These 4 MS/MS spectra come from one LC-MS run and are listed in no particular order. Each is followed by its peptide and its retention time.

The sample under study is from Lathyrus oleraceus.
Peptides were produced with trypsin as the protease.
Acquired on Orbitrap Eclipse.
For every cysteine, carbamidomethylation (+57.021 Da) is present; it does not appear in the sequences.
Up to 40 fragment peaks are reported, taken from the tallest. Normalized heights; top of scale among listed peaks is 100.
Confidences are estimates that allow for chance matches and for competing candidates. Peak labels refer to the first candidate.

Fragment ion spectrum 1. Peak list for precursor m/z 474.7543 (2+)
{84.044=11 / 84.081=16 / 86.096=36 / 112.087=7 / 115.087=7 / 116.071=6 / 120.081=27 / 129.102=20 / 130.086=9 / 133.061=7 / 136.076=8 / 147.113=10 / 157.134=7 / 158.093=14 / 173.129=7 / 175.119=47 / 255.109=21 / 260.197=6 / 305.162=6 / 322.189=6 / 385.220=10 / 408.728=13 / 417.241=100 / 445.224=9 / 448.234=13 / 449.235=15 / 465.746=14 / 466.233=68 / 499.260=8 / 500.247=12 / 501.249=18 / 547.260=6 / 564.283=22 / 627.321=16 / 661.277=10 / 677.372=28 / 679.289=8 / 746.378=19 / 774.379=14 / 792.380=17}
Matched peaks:
| m/z | ion |
|---|---|
| 417.241 | y6 2+ |
| 175.119 | y1 |
| 86.096 | imm(L/I) |
| 677.372 | y5 |
| 120.081 | imm(F) |
| 564.283 | y4 |
| 255.109 | b2-NH3 |
| 627.321 | b5 |
| 158.093 | y1-NH3 |
| 465.746 | precursor-H2O 2+ |
| 774.379 | b6 |
| 408.728 | y6-NH3 2+ |
| 84.044 | imm(Q-NH3) |
| 385.220 | b3 |
| 499.260 | b4 |
| 112.087 | imm(R-NH3) |
| 305.162 | y2-NH3 |
| 322.189 | y2 |
| 547.260 | y4-NH3 |
Leading candidate: DRLNQFR (99%)
Eluted at 17.4 min

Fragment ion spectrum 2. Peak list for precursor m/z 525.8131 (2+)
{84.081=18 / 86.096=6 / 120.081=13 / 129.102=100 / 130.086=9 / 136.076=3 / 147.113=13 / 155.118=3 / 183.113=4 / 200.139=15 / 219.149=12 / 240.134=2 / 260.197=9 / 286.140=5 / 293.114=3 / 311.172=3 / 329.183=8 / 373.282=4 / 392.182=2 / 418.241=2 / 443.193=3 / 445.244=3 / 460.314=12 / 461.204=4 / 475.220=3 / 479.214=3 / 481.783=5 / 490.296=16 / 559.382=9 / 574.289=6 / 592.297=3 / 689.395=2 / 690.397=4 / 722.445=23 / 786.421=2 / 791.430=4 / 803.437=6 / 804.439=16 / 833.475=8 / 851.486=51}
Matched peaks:
| m/z | ion |
|---|---|
| 129.102 | y1-H2O |
| 851.486 | y7 |
| 722.445 | y6 |
| 84.081 | imm(K-NH3) |
| 490.296 | y8 2+ |
| 200.139 | b2 |
| 147.113 | y1 |
| 460.314 | y4 |
| 260.197 | y2 |
| 559.382 | y5 |
| 130.086 | y1-NH3 |
| 329.183 | b3 |
| 833.475 | y7-H2O |
| 574.289 | b5-NH3 |
| 86.096 | imm(L/I) |
| 481.783 | y8-NH3 2+ |
| 183.113 | b2-NH3 |
| 791.430 | b7 |
| 373.282 | y3 |
| 311.172 | b3-H2O |
| 479.214 | internal EYVS |
| 293.114 | internal EY |
| 475.220 | b4-NH3 |
| 136.076 | imm(Y) |
| 392.182 | internal EYV |
Leading candidate: AKEYVSLLK (99%)
Eluted at 36.4 min

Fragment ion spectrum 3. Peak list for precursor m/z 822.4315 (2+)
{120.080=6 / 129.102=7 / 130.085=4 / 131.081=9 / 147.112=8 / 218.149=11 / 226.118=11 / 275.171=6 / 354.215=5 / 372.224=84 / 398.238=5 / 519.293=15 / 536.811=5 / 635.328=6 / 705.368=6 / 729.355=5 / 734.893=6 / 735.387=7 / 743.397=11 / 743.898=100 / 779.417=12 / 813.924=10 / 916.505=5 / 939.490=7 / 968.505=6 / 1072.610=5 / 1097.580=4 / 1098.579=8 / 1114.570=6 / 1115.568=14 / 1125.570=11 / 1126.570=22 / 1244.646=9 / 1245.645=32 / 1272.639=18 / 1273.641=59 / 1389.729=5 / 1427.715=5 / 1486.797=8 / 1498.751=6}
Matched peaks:
| m/z | ion |
|---|---|
| 372.224 | y4 |
| 1272.639 | b11 |
| 519.293 | y5 |
| 743.397 | y13 2+ |
| 226.118 | internal PGA |
| 1125.570 | b10 |
| 218.149 | y2 |
| 813.924 | precursor-NH3 2+ |
| 1244.646 | a11 |
| 131.081 | a2 |
| 147.112 | y1 |
| 129.102 | y1-H2O |
| 939.490 | b9 |
| 120.080 | imm(F) |
| 275.171 | y3 |
| 705.368 | y6 |
| 729.355 | b7 |
| 354.215 | y4-H2O |
| 130.085 | y1-NH3 |
| 1097.580 | a10 |
Leading candidate: SAPTTDRPLWFPGAK (99%)
Eluted at 63.3 min

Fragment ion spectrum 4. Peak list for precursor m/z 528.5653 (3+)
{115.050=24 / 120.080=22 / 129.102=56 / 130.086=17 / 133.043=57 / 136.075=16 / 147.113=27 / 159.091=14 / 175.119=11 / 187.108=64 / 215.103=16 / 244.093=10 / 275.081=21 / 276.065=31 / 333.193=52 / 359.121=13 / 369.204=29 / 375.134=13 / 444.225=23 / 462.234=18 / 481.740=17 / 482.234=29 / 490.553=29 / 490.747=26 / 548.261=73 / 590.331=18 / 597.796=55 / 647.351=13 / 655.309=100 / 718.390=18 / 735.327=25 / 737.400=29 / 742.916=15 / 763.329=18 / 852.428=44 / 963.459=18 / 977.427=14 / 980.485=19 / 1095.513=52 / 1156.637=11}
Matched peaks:
| m/z | ion |
|---|---|
| 655.309 | y10 2+ |
| 548.261 | y8 2+ |
| 187.108 | internal DV-CO |
| 133.043 | imm(C(cam)) |
| 129.102 | y1-H2O |
| 597.796 | y9 2+ |
| 333.193 | y2 |
| 1095.513 | y8 |
| 852.428 | y6 |
| 276.065 | internal CD |
| 490.553 | y11 3+ |
| 369.204 | y5 2+ |
| 482.234 | y7-NH3 2+ |
| 737.400 | y5 |
| 147.113 | y1 |
| 490.747 | y7 2+ |
| 735.327 | y11 2+ |
| 115.050 | b2 |
| 444.225 | y3-H2O |
| 120.080 | imm(F) |
| 275.081 | b3 |
| 980.485 | y7 |
| 462.234 | y3 |
| 963.459 | y7-NH3 |
| 590.331 | y4 |
| 130.086 | y1-NH3 |
| 481.740 | y7-H2O 2+ |
| 215.103 | internal DV |
| 159.091 | imm(W) |
| 359.121 | internal DQD |
| 375.134 | internal CDV |
| 244.093 | internal DQ |
Leading candidate: GGCDVDQDFKEWK (99%)
Eluted at 49.5 min